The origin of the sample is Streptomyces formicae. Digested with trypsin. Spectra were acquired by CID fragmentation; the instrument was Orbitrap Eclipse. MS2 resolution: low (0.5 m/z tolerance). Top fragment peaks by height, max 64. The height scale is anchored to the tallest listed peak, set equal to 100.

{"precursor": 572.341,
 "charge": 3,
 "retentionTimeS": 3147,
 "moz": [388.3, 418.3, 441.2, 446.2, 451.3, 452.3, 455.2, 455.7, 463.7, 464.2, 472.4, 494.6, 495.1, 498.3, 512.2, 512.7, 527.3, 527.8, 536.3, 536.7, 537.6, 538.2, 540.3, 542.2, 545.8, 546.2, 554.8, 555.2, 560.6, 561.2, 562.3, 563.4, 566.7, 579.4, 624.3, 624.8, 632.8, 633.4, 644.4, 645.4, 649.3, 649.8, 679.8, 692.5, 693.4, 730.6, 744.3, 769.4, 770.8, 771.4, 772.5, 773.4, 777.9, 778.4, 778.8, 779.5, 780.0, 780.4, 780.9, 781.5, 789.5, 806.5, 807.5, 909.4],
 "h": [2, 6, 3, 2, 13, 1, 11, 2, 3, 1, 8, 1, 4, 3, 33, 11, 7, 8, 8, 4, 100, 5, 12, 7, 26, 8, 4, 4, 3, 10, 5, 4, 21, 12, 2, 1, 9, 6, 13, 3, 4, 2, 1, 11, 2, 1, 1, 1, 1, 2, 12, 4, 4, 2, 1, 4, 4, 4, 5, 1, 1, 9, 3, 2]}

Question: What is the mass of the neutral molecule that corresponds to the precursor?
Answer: 1714.001 Da. Working: subtract the proton mass 1.00728 from the m/z, then multiply by 3.

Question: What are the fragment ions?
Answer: 451.3 -> y1 +K[TMTpro] | 579.4 -> y2 +Q | 692.5 -> y3 +L | 806.5 -> y4 +N | 472.4 -> y5++ +H | 536.3 -> y6++ +Q | 649.3 -> y8++ +PE | 418.3 -> b1 +[TMTpro]-L | 644.4 -> b3 +PE | 772.5 -> b4 +Q | 909.4 -> b5 +H | 455.2 -> b5++ | 512.2 -> b6++ +N | 632.8 -> b8++ +LQ | 566.7 -> precursor-H2O+++ | 452.3 -> y1 iso1 | 645.4 -> b3 iso1 | 693.4 -> y3 iso1 | 773.4 -> b4 iso1 | 807.5 -> y4 iso1

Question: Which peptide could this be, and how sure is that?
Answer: [TMTpro]-LPEQHNLQK[TMTpro]
Est. probability: 99%
Also possible: none

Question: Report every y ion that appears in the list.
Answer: y1, y2, y3, y4, y5, y6 and y8.